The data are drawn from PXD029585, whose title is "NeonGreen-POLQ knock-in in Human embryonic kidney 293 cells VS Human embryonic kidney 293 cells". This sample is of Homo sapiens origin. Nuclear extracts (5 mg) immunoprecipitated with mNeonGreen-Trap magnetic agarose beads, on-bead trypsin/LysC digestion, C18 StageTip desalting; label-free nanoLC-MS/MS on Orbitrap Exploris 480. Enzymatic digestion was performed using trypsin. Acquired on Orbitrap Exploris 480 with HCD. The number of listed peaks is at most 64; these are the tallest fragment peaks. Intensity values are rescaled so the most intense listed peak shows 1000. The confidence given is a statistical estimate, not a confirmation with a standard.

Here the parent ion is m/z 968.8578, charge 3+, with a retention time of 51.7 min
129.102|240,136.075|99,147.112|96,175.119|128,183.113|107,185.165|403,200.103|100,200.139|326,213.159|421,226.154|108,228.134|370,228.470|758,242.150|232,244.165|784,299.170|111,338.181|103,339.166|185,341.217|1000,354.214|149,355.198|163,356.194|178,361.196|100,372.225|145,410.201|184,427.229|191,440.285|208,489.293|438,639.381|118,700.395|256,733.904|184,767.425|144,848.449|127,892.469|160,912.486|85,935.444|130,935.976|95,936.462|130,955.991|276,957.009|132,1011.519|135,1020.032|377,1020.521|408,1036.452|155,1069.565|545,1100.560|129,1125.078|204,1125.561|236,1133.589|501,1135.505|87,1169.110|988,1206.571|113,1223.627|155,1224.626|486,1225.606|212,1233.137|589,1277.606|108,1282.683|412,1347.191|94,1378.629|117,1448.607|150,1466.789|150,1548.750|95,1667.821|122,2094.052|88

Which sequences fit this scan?
VLQVQAQVQSQTQPRIPSTDTQVQPK
Confidence in the match: 99%

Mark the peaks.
{"y1-H2O": 129.102, "y1": 147.112, "a2": 185.165, "internal QA": 200.103, "internal QV-CO": 200.139, "b2": 213.159, "y2-H2O": 226.154, "internal QV": 228.134, "internal LQ": 242.150, "y2": 244.165, "internal VQA": 299.170, "b3": 341.217, "y3-H2O": 354.214, "y3-NH3": 355.198, "internal QVQ": 356.194, "y3": 372.225, "internal QVQA": 427.229, "b4": 440.285, "b6": 639.381, "y6": 700.395, "y13(2+)": 733.904, "y15(2+)": 848.449, "y16(2+)": 912.486, "y17(2+)": 955.991, "y18-NH3(2+)": 1011.519, "y18(2+)": 1020.032, "y19(2+)": 1069.565, "y10": 1100.560, "y20-NH3(2+)": 1125.078, "y20(2+)": 1133.589, "y21(2+)": 1169.110, "y22-NH3(2+)": 1224.626, "y22(2+)": 1233.137, "y23(2+)": 1282.683, "y13": 1466.789}